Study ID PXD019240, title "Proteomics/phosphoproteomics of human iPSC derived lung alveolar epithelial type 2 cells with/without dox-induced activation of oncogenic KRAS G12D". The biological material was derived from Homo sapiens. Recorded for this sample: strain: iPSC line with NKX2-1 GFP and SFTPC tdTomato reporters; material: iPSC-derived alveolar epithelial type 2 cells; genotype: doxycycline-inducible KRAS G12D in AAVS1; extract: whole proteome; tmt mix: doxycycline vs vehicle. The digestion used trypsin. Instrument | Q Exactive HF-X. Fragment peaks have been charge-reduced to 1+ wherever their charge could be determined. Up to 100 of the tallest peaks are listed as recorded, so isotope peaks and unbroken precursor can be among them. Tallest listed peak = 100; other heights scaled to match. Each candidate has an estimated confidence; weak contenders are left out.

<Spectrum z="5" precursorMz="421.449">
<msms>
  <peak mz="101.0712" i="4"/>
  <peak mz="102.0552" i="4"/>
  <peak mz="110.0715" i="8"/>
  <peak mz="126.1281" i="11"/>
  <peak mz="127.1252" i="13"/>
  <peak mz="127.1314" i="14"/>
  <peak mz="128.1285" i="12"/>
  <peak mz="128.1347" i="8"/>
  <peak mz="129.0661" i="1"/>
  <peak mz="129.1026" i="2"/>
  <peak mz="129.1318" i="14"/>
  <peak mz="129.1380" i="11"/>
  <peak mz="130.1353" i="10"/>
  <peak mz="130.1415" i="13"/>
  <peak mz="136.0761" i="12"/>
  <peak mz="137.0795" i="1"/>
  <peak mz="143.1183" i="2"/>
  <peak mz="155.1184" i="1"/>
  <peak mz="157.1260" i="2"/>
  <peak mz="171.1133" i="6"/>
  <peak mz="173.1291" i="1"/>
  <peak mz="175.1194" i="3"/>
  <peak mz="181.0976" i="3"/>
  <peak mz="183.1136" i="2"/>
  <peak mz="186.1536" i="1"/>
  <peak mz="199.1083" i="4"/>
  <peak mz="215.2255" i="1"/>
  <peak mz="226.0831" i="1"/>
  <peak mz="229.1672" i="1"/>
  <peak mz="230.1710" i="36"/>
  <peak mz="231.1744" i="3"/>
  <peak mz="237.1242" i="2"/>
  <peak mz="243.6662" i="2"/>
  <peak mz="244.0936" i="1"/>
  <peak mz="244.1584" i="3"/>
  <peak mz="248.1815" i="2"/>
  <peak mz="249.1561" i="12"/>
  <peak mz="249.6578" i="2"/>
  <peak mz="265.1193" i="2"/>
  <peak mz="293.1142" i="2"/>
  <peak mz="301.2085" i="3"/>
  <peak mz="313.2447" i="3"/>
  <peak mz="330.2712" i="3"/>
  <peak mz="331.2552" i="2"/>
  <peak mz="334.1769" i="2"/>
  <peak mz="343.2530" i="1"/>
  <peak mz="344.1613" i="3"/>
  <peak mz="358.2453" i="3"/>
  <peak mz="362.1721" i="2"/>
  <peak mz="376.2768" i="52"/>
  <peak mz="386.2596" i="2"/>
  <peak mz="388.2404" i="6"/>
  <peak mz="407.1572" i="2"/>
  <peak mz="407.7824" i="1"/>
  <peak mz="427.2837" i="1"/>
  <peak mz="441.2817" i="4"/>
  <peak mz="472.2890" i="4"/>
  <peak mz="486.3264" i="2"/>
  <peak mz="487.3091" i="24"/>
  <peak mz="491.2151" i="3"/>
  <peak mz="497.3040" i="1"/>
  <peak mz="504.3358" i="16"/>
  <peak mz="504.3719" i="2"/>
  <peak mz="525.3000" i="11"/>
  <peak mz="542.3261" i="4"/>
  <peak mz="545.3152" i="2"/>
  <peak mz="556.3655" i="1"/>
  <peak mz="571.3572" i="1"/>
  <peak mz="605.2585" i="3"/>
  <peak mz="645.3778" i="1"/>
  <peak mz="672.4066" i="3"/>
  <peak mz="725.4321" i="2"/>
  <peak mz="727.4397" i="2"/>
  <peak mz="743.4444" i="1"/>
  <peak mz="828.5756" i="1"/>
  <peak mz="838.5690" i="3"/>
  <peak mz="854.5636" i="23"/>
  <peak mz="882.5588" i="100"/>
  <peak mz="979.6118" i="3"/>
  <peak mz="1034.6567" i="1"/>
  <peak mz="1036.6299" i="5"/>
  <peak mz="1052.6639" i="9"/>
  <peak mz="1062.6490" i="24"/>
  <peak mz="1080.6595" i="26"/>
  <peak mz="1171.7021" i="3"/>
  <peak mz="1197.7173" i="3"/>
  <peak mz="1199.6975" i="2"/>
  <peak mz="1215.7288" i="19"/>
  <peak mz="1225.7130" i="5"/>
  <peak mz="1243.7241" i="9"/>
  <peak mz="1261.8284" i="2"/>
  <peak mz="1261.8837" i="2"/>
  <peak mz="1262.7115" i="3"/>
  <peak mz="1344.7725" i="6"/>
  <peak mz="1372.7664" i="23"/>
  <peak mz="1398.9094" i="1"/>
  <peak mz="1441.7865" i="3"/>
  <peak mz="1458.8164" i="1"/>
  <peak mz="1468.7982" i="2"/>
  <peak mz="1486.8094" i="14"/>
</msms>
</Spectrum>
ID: (+229.16)-ASHK(+229.16)PTYENLQK(+229.16) 99%
Formula: C86[13C]12H158N21[15N]3O26 | Theoretical neutral mass: 2102.2093 Da | Cleavages seen: 11 of 11 | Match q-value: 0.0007 | Protein match: ADP-ribose glycohydrolase OARD1 (OARD1, Q9Y530) | Protein positions: 87-98 | Organism: Homo sapiens | Precursor neutral mass: 2102.209 Da
Ion assignments:
| m/z | ion |
|---|---|
| 882.5588 | b4 |
| 376.2768 | y1 |
| 230.1710 | intact tag |
| 1080.6595 | b6 |
| 1062.6490 | b6-H2O |
| 487.3091 | y2-NH3 |
| 854.5636 | a4 |
| 1372.7664 | b8 |
| 1215.7288 | a7 |
| 504.3358 | y2 |
| 127.1314 | reporter ion |
| 1486.8094 | b9 |
| 129.1318 | reporter ion |
| 130.1415 | reporter ion |
| 127.1252 | reporter ion |
| 136.0761 | imm(Y) |
| 128.1285 | reporter ion |
| 126.1281 | reporter ion |
| 525.3000 | b3 |
| 129.1380 | reporter ion |
| 130.1353 | reporter ion |
| 1052.6639 | a6 |
| 1243.7241 | b7 |
| 128.1347 | reporter ion |
| 110.0715 | imm(H) |
| 171.1133 | int. PT-CO |
| 1344.7725 | a8 |
| 388.2404 | b2 |
| 1225.7130 | b7-H2O |
| 101.0712 | imm(Q) |
| 102.0552 | imm(E) |
| 199.1083 | int. PT |
| 181.0976 | int. PT-H2O |
| 979.6118 | b5 |
| 344.1613 | int. PTY-H2O |
| 244.1584 | y2-NH3 2+ |
| 491.2151 | int. PTYE |
| 605.2585 | int. PTYEN |
| 301.2085 | b1 |
| 231.1744 | intact tag isotope |
| 265.1193 | int. TY |
| 293.1142 | int. YE |
| 407.1572 | int. YEN |
| 237.1242 | int. TY-CO |
| 1468.7982 | b9-H2O |
| 362.1721 | int. PTY |
| 486.3264 | y2-H2O |
| 497.3040 | a3 |
| 226.0831 | int. EN-H2O |
| 1458.8164 | a9 |
| 137.0795 | imm(Y) isotope |
| 244.0936 | int. EN |
| 556.3655 | int. K(+229.16)PT |